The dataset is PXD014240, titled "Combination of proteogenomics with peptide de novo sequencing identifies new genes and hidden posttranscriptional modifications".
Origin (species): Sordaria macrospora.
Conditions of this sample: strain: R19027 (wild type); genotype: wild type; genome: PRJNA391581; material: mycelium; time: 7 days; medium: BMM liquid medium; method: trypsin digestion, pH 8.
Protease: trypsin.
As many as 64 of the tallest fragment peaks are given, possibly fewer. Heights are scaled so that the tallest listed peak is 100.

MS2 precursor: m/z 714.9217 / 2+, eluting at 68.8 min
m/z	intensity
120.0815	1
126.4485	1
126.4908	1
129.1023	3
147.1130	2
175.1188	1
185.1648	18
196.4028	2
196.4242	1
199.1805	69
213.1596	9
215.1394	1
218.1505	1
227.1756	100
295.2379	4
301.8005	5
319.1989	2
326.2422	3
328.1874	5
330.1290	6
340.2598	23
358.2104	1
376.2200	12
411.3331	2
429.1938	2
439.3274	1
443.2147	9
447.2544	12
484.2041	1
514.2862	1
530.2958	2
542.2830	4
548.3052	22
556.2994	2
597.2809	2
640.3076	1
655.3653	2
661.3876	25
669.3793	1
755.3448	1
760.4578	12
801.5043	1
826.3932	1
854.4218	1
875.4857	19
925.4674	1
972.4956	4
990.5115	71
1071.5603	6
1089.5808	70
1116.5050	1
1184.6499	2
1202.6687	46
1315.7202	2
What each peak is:
- 129.1023: y1-H2O
- 147.1130: y1
- 185.1648: IV-CO internal
- 199.1805: a2
- 213.1596: IV internal
- 215.1394: IT internal
- 218.1505: y2
- 227.1756: b2
- 319.1989: y3
- 326.2422: LIV internal
- 328.1874: IVD internal
- 330.1290: VDD internal
- 340.2598: b3
- 358.2104: y4-H2O
- 376.2200: y4
- 411.3331: a4
- 439.3274: b4
- 443.2147: IVDD internal
- 447.2544: y5
- 530.2958: y6-H2O
- 548.3052: y6
- 661.3876: y7
- 669.3793: b6
- 760.4578: y8
- 875.4857: y9
- 972.4956: y10-H2O
- 990.5115: y10
- 1071.5603: y11-H2O
- 1089.5808: y11
- 1184.6499: y12-H2O
- 1202.6687: y12
Proposed sequence: ILIVDDVITAGTAK
Posterior probability: 99%
Calculated monoisotopic mass: 1427.8235 Da
Precursor error: +3.7 ppm
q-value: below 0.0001
Neutral mass: 1427.829 Da